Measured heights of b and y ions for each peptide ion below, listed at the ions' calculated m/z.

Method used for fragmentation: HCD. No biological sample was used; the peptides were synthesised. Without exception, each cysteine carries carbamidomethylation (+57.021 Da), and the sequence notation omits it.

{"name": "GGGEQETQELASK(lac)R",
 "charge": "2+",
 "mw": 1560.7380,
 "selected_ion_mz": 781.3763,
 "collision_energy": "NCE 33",
 "peak_list": {"1004.537": [100, "y8"],"1133.580": [67, "y9"],"533.304": [66, "y4"],"775.431": [57, "y6"],"646.388": [55, "y5"],"903.489": [53, "y7"],"462.267": [50, "y3"],"175.119": [30, "y1"],"301.114": [21, "b4"],"1261.638": [21, "y10"],"375.235": [14, "y2"],"429.173": [10, "b5"],"172.072": [9, "b3"],"558.215": [9, "b6"],"659.263": [5, "b7"],"115.050": [3, "b2"],"916.364": [2, "b9"],"787.322": [2, "b8"],"631.323": [1, "y10++"],"1029.448": [1, "b10"],"1100.485": [1, "b11"]}}

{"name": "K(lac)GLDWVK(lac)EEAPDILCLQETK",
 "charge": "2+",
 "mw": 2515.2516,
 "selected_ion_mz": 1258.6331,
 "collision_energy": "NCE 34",
 "peak_list": {"486.256": [100, "b4"],"371.229": [70, "b3"],"258.145": [60, "b2"],"618.346": [39, "y5"],"505.262": [32, "y4"],"771.404": [27, "b6"],"672.335": [24, "b5"],"248.160": [19, "y2"],"147.113": [13, "y1"],"377.203": [11, "y3"],"1300.642": [8, "b10"],"813.406": [7, "b13++"],"971.520": [6, "b7"]}}

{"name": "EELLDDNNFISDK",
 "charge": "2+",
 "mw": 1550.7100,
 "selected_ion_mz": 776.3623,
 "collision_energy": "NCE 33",
 "peak_list": {"259.092": [100, "b2"],"1067.464": [99, "y9"],"1180.548": [55, "y10"],"349.172": [54, "y3"],"952.437": [34, "y8"],"372.177": [27, "b3"],"462.256": [25, "y4"],"147.113": [21, "y1"],"262.140": [19, "y2"],"1293.632": [18, "y11"],"837.410": [17, "y7"],"609.324": [13, "y5"],"723.367": [12, "y6"]}}

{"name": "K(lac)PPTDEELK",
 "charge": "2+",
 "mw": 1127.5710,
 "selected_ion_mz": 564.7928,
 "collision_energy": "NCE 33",
 "peak_list": {"831.409": [100, "y7"],"464.735": [67, "y8++"],"928.462": [45, "y8"],"147.113": [17, "y1"],"298.176": [16, "b2"],"260.197": [15, "y2"],"416.208": [14, "y7++"],"734.357": [10, "y6"],"518.282": [7, "y4"],"869.389": [6, "b7"],"633.309": [4, "y5"],"395.229": [3, "b3"],"389.239": [2, "y3"],"611.304": [2, "b5"],"740.346": [2, "b6"],"982.473": [1, "b8"]}}

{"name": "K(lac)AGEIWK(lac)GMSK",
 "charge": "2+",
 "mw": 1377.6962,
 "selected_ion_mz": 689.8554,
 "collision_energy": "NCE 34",
 "peak_list": {"1107.550": [100, "y9"],"808.402": [54, "y6"],"422.207": [51, "y4"],"622.323": [41, "y5"],"1178.587": [41, "y10"],"329.182": [32, "b3"],"272.160": [30, "b2"],"921.486": [29, "y7"],"458.225": [21, "b4"],"234.145": [17, "y2"],"147.113": [15, "y1"],"1050.529": [9, "y8"],"365.185": [8, "y3"],"757.388": [5, "b6"],"571.309": [5, "b5"]}}

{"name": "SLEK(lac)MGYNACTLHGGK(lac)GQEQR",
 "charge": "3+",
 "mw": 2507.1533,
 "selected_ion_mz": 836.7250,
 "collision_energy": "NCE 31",
 "peak_list": {"931.459": [100, "y8"],"201.123": [97, "b2"],"330.166": [92, "b3"],"530.282": [75, "b4"],"1068.518": [70, "y9"],"303.178": [41, "y2"],"924.426": [40, "y16++"],"617.300": [30, "y5"],"1282.650": [26, "y11"],"331.165": [24, "b5++"],"175.119": [24, "y1"],"1181.602": [20, "y10"],"641.829": [18, "y11++"],"534.763": [15, "y9++"],"874.438": [12, "y7"],"432.220": [12, "y3"],"817.416": [10, "y6"],"718.344": [8, "b6"],"661.323": [7, "b5"],"591.305": [4, "y10++"],"1090.005": [3, "y18++"],"409.212": [2, "y6++"],"895.916": [2, "y15++"],"1226.518": [2, "b10"],"309.154": [1, "y5++"],"989.947": [1, "y17++"],"814.384": [1, "y14++"],"1211.068": [1, "y20++"],"1847.845": [1, "y16"]}}

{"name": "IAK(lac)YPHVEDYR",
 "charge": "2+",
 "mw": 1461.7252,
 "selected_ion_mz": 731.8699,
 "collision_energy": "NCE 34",
 "peak_list": {"915.432": [100, "y7"],"338.182": [77, "y2"],"385.245": [49, "b3"],"1078.495": [29, "y8"],"175.119": [20, "y1"],"458.220": [19, "y7++"],"818.379": [12, "y6"],"681.320": [11, "y5"],"409.693": [10, "y6++"],"1278.611": [9, "y9"],"582.252": [7, "y4"],"1125.557": [7, "b9"],"453.209": [7, "y3"],"185.128": [6, "b2"],"639.809": [5, "y9++"],"782.420": [4, "b6"],"1349.648": [3, "y10"]}}

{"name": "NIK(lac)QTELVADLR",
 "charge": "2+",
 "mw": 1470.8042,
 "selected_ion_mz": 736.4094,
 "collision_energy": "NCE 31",
 "peak_list": {"175.119": [100, "y1"],"288.203": [69, "y2"],"916.510": [25, "y8"],"1044.568": [24, "y9"],"228.134": [21, "b2"],"573.336": [18, "y5"],"428.250": [18, "b3"],"815.462": [17, "y7"],"657.357": [14, "b5"],"403.230": [14, "y3"],"1244.684": [13, "y10"],"686.420": [13, "y6"],"474.267": [11, "y4"],"649.354": [10, "b11++"],"622.846": [8, "y10++"],"679.388": [3, "y11++"],"556.309": [3, "b4"],"786.399": [2, "b6"],"1069.589": [2, "b9"],"592.812": [1, "b10++"]}}

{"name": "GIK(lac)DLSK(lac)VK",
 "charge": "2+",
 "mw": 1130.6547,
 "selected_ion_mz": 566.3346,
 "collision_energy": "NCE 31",
 "peak_list": {"761.440": [100, "y6"],"961.556": [84, "y7"],"481.282": [48, "y7++"],"646.413": [38, "y5"],"147.113": [34, "y1"],"171.113": [33, "b2"],"533.329": [33, "y4"],"371.229": [20, "b3"],"446.297": [14, "y3"],"246.181": [11, "y2"],"486.256": [8, "b4"],"599.340": [4, "b5"],"537.824": [2, "y8++"],"686.372": [1, "b6"],"493.282": [1, "b8++"],"886.488": [1, "b7"]}}

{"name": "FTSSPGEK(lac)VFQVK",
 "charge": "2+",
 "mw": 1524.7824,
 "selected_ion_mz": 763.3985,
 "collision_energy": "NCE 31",
 "peak_list": {"552.308": [100, "y9++"],"1103.609": [59, "y9"],"147.113": [38, "y1"],"249.123": [30, "b2"],"521.308": [25, "y4"],"620.377": [19, "y5"],"1277.674": [18, "y11"],"1006.557": [16, "y8"],"820.493": [16, "y6"],"246.181": [15, "y2"],"1190.642": [11, "y10"],"1378.721": [8, "y12"],"595.824": [6, "y10++"],"520.240": [4, "b5"],"906.420": [4, "b8"],"503.248": [3, "b9++"],"423.187": [2, "b4"],"374.240": [2, "y3"],"336.155": [2, "b3"],"690.346": [1, "b12++"],"949.535": [1, "y7"]}}

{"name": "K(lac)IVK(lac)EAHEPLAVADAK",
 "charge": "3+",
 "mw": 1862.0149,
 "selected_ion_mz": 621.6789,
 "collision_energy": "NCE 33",
 "peak_list": {"775.415": [100, "y14++"],"784.456": [87, "y8"],"218.150": [67, "y2"],"725.880": [43, "y13++"],"314.207": [41, "b2"],"147.113": [31, "y1"],"831.957": [21, "y15++"],"404.214": [20, "y4"],"913.499": [20, "y9"],"333.177": [20, "y3"],"413.276": [19, "b3"],"574.320": [19, "y6"],"1050.558": [18, "y10"],"503.282": [13, "y5"],"588.817": [11, "b9++"],"475.769": [11, "b7++"],"561.301": [11, "y11++"],"1121.595": [10, "y11"],"540.290": [10, "b8++"],"1250.638": [10, "y12"],"1079.573": [10, "b8"],"687.404": [9, "y7"],"625.822": [8, "y12++"],"813.472": [7, "b6"],"392.732": [6, "y8++"],"950.531": [6, "b7"],"525.783": [6, "y10++"],"645.359": [5, "b10++"],"742.435": [5, "b5"],"613.392": [4, "b4"],"1360.747": [4, "b11"],"680.877": [4, "b11++"]}}

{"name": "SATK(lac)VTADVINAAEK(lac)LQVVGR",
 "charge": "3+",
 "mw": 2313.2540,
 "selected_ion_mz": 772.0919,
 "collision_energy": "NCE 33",
 "peak_list": {"1000.579": [100, "y8"],"1071.616": [94, "y9"],"558.336": [92, "y5"],"232.140": [86, "y2"],"671.420": [85, "y6"],"871.536": [72, "y7"],"1256.696": [66, "y11"],"430.277": [58, "y4"],"331.209": [57, "y3"],"1142.653": [48, "y10"],"846.420": [43, "b8"],"945.489": [39, "b9"],"175.119": [39, "y1"],"559.309": [31, "b5"],"460.240": [23, "b4"],"1369.780": [14, "y12"],"660.356": [13, "b6"],"1058.573": [12, "b10"],"159.076": [12, "b2"],"1243.653": [11, "b12"],"473.248": [9, "b9++"],"731.393": [8, "b7"],"529.790": [7, "b10++"],"1443.733": [7, "b14"],"436.272": [6, "y7++"],"622.330": [6, "b12++"],"1314.690": [4, "b13"],"1172.616": [4, "b11"],"260.124": [3, "b3"],"500.793": [2, "y8++"],"423.714": [2, "b8++"]}}

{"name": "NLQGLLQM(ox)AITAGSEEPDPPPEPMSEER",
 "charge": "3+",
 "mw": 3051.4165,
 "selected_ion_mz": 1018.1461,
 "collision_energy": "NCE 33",
 "peak_list": {"584.769": [100, "y10++"],"1168.530": [96, "y10"],"536.242": [79, "y9++"],"175.119": [50, "y1"],"748.329": [38, "y6"],"974.425": [36, "y8"],"1071.478": [24, "y9"],"304.162": [16, "y2"],"228.134": [16, "b2"]}}

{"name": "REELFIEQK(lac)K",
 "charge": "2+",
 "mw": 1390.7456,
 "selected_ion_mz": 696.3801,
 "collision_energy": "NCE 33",
 "peak_list": {"917.473": [100, "b7"],"1045.531": [97, "b8"],"147.113": [67, "y1"],"347.229": [59, "y2"],"788.430": [52, "b6"],"1245.647": [38, "b9"],"675.346": [22, "b5"],"528.278": [18, "b4"],"604.330": [16, "y4"],"415.194": [14, "b3"],"475.287": [13, "y3"],"717.414": [10, "y5"],"864.483": [9, "y6"],"623.327": [7, "b9++"]}}